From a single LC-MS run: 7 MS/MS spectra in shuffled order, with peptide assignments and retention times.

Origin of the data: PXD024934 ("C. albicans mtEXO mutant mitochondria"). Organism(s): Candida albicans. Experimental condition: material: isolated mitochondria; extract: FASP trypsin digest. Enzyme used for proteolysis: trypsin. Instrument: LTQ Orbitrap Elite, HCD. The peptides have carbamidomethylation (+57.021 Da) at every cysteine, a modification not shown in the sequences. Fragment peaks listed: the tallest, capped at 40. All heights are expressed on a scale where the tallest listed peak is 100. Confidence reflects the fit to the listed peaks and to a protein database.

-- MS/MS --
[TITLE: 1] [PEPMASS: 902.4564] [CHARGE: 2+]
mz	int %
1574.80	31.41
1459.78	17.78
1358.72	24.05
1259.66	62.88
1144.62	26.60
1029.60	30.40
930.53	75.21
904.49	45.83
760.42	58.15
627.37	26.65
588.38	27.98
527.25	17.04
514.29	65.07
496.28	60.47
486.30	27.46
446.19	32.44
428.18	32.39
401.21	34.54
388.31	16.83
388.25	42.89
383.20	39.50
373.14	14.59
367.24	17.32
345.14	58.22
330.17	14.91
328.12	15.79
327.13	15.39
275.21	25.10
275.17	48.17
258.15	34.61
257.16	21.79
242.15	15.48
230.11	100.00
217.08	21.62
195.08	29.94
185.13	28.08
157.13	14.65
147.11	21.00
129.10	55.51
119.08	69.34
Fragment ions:
147.11 → y1 +K
275.21 → y2 +K
760.42 → y7
930.53 → y9 +GI
1029.60 → y10 +V
1144.62 → y11 +D
1259.66 → y12 +D
1358.72 → y13 +V
1459.78 → y14 +T
1574.80 → y15 +D
230.11 → b2 +TQ
345.14 → b3 +D
446.19 → b4 +T
129.10 → y1-H2O
486.30 → y4-NH3
327.13 → b3-H2O
328.12 → b3-NH3
428.18 → b4-H2O
527.25 → b5-H2O
217.08 → internal DT
242.15 → internal IGA
373.14 → internal GAED
Proposed peptides:
#1 TQDTVDDVGIGAEDIKK, secure, 99%
Recorded at 60.8 min

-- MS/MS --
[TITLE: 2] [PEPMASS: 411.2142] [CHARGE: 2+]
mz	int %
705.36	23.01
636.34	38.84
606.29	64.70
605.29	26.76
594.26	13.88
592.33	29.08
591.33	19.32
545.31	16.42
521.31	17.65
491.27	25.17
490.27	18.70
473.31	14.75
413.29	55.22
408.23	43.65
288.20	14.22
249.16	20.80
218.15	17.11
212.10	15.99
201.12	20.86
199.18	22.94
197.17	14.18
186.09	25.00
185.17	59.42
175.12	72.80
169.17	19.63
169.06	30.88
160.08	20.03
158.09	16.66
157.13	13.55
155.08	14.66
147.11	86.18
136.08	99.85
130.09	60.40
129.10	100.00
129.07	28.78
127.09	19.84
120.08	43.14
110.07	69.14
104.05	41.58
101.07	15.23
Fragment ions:
147.11 → y1 +K
408.23 → y4 +GGF
521.31 → y5 +I
636.34 → y6 +D
186.09 → b2 +GQ
129.10 → y1-H2O
130.09 → y1-NH3
169.06 → b2-NH3
158.09 → a2
101.07 → Q immonium
120.08 → F immonium
Proposed peptides:
#1 GQDIGGFK, secure, 99%
Recorded at 36.9 min

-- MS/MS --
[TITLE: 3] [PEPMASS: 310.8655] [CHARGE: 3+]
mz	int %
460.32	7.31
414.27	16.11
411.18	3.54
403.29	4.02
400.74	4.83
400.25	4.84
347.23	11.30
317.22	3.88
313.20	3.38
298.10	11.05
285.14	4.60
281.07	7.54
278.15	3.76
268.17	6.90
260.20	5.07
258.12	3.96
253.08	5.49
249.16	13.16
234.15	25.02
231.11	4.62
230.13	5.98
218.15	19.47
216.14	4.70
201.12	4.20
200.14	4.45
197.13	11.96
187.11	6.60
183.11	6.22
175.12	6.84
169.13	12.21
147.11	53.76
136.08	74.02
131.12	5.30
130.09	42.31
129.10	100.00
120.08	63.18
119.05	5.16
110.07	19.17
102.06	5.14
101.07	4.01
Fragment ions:
147.11 → y1 +K
218.15 → y2 +A
317.22 → y3 +V
414.27 → y4 +P
129.10 → y1-H2O
130.09 → y1-NH3
200.14 → y2-H2O
201.12 → y2-NH3
400.74 → y7-NH3++
268.17 → internal PVA
101.07 → Q immonium
120.08 → F immonium
Proposed peptides:
#1 IQFKPVAK, secure, 98%
Recorded at 36.4 min

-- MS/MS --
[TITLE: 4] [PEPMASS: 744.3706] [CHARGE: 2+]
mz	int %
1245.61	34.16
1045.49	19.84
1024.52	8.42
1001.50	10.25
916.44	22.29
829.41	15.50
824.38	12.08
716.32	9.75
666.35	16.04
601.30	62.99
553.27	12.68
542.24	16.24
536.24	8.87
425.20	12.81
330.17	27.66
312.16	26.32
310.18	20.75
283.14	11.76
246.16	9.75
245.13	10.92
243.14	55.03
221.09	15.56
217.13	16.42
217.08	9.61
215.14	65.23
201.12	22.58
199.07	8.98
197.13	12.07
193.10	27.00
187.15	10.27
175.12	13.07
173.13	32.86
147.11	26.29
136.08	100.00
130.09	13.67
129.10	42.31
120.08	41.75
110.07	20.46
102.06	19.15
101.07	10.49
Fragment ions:
147.11 → y1 +K
310.18 → y2 +Y
425.20 → y3 +D
553.27 → y4 +Q
666.35 → y5 +L
829.41 → y6 +Y
916.44 → y7 +S
1045.49 → y8 +E
1245.61 → y10 +SL
243.14 → b2 +IE
330.17 → b3 +S
129.10 → y1-H2O
130.09 → y1-NH3
536.24 → y4-NH3
312.16 → b3-H2O
215.14 → a2
173.13 → internal SL-CO
199.07 → internal ES-H2O
201.12 → internal SL
217.08 → internal ES
101.07 → Q immonium
102.06 → E immonium
136.08 → Y immonium
Proposed peptides:
#1 IESLESYLQDYK, secure, 99%
Recorded at 113.6 min

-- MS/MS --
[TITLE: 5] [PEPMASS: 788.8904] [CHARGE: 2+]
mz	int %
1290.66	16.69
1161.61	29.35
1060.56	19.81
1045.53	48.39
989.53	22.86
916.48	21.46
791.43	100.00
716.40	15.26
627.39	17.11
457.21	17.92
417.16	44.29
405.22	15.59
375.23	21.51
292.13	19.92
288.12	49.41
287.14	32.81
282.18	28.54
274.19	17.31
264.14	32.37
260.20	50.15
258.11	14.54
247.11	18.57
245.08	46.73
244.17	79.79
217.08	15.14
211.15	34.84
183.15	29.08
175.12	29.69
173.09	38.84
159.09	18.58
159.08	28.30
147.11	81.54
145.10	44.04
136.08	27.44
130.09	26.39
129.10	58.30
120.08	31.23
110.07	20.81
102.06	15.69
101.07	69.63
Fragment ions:
147.11 → y1 +K
260.20 → y2 +L
989.53 → y8
1060.56 → y9 +A
1161.61 → y10 +T
1290.66 → y11 +E
159.08 → b2 +TG
287.14 → b3 +Q
129.10 → y1-H2O
130.09 → y1-NH3
101.07 → Q immonium
102.06 → E immonium
Proposed peptides:
#1 TGQETATQEIEELK, secure, 99%
Recorded at 71.8 min

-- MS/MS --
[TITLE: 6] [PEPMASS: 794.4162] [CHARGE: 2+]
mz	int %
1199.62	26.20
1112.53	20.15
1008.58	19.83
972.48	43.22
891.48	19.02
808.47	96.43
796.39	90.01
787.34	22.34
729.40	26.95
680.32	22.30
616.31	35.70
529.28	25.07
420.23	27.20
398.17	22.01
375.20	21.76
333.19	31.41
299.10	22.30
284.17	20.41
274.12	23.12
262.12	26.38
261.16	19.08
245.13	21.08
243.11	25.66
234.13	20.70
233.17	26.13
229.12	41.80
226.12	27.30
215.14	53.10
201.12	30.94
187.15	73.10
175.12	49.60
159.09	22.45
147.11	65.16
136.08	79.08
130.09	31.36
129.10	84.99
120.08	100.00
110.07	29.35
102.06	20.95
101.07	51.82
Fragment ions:
175.12 → y1 +R
529.28 → y4 +PQE
616.31 → y5 +S
729.40 → y6 +I
972.48 → y8 +NE
1199.62 → y10 +NL
261.16 → b2 +FL
233.17 → a2
101.07 → Q immonium
102.06 → E immonium
120.08 → F immonium
Proposed peptides:
#1 FLQNLNEISPQER, secure, 99%
Recorded at 81.1 min

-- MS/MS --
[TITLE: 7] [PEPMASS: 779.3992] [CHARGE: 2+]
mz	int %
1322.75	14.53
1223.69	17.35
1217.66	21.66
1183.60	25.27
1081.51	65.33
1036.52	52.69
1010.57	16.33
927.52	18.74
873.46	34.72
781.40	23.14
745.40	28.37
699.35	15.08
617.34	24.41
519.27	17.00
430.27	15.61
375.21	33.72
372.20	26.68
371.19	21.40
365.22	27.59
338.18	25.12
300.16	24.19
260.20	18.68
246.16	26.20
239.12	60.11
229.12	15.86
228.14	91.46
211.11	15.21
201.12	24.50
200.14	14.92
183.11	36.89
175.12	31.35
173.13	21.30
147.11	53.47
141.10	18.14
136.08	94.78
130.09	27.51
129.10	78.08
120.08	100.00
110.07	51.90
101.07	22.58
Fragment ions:
175.12 → y1 +R
246.16 → y2 +A
617.34 → y6
745.40 → y7 +Q
873.46 → y8 +Q
1036.52 → y9 +Y
1183.60 → y10 +F
228.14 → b2 +LN
375.21 → b3 +F
211.11 → b2-NH3
1081.51 → b9-H2O
200.14 → a2
101.07 → Q immonium
120.08 → F immonium
136.08 → Y immonium
Proposed peptides:
#1 LNFFYQQSAVNAR, secure, 99%
Recorded at 93.8 min